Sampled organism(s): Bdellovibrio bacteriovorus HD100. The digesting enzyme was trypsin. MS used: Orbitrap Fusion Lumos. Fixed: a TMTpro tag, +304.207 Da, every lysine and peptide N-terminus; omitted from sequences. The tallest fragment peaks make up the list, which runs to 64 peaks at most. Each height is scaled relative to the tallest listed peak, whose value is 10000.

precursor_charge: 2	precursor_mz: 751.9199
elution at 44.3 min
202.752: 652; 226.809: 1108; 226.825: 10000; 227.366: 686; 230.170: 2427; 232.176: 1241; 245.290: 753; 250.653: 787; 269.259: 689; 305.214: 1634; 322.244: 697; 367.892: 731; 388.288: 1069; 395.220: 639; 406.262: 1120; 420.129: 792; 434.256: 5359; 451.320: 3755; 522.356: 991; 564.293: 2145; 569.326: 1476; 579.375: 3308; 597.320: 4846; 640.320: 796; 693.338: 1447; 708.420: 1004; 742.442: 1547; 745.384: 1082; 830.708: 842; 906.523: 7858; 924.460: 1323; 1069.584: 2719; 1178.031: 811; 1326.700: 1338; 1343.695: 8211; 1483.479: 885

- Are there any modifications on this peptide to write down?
  No.

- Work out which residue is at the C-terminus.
  K, that is, lysine.

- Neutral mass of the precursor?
  1501.825 Da, the result of (m/z minus 1.00728) times 2.

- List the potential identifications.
  EYPTEGAK
Estimated confidence: 0.99
Close rivals: none close

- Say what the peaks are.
  * 305.21 = tag ion
* 406.26 = a1
* 434.26 = b1
* 451.32 = y1
* 522.36 = y2
* 569.33 = a2
* 579.38 = y3
* 597.32 = b2
* 708.42 = y4
* 906.52 = y6
* 924.46 = b5
* 1069.58 = y7